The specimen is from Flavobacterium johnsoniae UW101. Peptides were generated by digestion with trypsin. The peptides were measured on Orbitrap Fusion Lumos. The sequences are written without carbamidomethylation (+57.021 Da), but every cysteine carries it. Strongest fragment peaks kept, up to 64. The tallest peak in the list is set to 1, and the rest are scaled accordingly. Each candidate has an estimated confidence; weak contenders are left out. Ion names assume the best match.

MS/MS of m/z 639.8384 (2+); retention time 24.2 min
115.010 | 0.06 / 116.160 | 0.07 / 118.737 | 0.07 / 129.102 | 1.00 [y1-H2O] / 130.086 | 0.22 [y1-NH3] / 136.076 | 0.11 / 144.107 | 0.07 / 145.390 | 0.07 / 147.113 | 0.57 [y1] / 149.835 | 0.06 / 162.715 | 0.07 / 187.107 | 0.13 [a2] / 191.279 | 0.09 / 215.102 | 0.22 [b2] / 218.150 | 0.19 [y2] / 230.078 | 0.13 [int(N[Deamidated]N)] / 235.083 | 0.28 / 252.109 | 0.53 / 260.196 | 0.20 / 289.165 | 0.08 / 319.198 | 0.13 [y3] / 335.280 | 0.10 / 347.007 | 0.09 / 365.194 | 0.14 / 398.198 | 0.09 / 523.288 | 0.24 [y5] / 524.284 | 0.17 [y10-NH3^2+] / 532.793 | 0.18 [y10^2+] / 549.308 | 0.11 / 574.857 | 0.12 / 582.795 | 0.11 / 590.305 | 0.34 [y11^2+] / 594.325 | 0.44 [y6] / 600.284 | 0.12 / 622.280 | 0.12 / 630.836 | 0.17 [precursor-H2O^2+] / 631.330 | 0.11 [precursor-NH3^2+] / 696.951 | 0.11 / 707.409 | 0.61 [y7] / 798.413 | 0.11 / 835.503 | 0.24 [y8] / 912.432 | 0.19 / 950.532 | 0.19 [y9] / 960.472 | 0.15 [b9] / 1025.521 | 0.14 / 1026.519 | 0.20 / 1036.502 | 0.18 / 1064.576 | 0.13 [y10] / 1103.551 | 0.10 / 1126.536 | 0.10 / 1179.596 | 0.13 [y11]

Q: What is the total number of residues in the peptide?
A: It has 12 residues.

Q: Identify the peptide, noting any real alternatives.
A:
#1 VN[Deamidated]NDKLAGFTAK (prob. 0.99)

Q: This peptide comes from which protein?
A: Electron transfer flavoprotein, alpha subunit (Fjoh_1473, A5FJW0), residues 60 to 71.

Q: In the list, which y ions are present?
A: y1, y2, y3, y5, y6, y7, y8, y9, y10 and y11.